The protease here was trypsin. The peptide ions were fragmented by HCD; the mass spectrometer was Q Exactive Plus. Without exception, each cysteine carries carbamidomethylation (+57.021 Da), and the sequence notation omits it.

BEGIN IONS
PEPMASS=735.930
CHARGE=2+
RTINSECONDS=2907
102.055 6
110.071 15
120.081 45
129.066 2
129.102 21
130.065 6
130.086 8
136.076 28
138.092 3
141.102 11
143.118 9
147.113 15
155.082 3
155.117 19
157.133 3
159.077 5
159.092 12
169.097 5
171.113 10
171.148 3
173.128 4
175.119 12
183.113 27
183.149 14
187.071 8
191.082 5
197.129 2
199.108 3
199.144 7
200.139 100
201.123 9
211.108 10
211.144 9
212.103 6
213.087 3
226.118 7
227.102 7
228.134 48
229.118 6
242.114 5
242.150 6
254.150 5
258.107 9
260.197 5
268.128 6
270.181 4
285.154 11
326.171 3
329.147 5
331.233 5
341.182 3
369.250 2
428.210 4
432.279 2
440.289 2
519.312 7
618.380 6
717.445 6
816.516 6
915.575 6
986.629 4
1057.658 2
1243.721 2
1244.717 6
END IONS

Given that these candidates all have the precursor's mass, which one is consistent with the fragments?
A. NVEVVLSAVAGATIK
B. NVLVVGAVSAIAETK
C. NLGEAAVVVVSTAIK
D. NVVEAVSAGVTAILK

C
Ion types: b and y; matched: 3 for A, 1 for B, 14 for C and 2 for D.

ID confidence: near certain
Fragment ions:
102.055	immonium E
129.102	y1-H2O+
130.086	y1-NH3+
147.113	y1+
200.139	a2+
211.108	b2-NH3+
228.134	b2+
242.150	int AAV
258.107	int GEA
260.197	y2+
268.128	b3-NH3+
270.181	int AVV
285.154	b3+
329.147	int GEAA
331.233	y3+
369.250	int AVVV
432.279	y4+
519.312	y5+
618.380	y6+
717.445	y7+
816.516	y8+
915.575	y9+
986.629	y10+
1057.658	y11+
1243.721	y13+